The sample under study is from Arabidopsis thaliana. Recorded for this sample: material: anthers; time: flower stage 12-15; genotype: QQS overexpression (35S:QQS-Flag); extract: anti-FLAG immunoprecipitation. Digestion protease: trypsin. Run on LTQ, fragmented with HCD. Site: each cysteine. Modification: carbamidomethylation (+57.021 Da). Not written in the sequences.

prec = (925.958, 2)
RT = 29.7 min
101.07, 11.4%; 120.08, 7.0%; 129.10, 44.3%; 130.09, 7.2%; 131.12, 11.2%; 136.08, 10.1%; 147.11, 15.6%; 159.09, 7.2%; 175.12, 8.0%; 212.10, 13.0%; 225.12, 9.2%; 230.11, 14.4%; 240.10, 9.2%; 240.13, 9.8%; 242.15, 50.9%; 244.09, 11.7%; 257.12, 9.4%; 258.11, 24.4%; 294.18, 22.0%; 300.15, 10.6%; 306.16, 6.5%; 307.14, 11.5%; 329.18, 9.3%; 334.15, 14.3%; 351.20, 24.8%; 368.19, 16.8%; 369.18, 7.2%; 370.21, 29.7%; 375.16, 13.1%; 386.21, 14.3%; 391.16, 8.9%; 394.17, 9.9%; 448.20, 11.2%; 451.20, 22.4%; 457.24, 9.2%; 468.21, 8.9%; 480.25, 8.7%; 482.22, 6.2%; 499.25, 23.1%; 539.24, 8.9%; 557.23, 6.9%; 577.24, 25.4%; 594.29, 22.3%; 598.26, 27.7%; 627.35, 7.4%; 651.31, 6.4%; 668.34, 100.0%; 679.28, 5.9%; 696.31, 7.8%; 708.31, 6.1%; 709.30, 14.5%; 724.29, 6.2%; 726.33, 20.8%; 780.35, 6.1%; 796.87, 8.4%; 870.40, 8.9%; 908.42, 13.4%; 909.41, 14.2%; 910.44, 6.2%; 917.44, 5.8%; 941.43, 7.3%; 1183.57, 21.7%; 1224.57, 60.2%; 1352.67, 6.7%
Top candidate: IQQEKPWASDPNYFK, high
Modified residues: none
Elemental formula: C86H123N21O25
Calculated mass: 1849.8999 Da
Explained intensity: 58%
Backbone bonds with an ion: 10 of 14
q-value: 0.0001
Taxon: Arabidopsis thaliana
Residues the ladder does not order: I1-Q2, P6-W7, S9-D10, P11-N12
Labelled peaks: 101.07 -> Imm-Q; 120.08 -> Imm-F; 129.10 -> y1-H2O; 130.09 -> y1-NH3; 136.08 -> Imm-Y; 147.11 -> y1; 159.09 -> Imm-W; 212.10 -> int PN; 225.12 -> b2-NH3; 230.11 -> int QE-CO; 240.10 -> int QE-H2O; 242.15 -> b2; 257.12 -> int QQ; 258.11 -> int QE; 294.18 -> y2; 370.21 -> b3; 375.16 -> int PNY; 457.24 -> y3; 482.22 -> b4-NH3; 499.25 -> b4; 557.23 -> int PWASD; 627.35 -> b5; 651.31 -> y5-NH3; 668.34 -> y5; 796.87 -> y13-NH3++; 870.40 -> y7; 917.44 -> p-NH3++; 941.43 -> y8; 1183.57 -> b10; 1224.57 -> y10; 1352.67 -> y11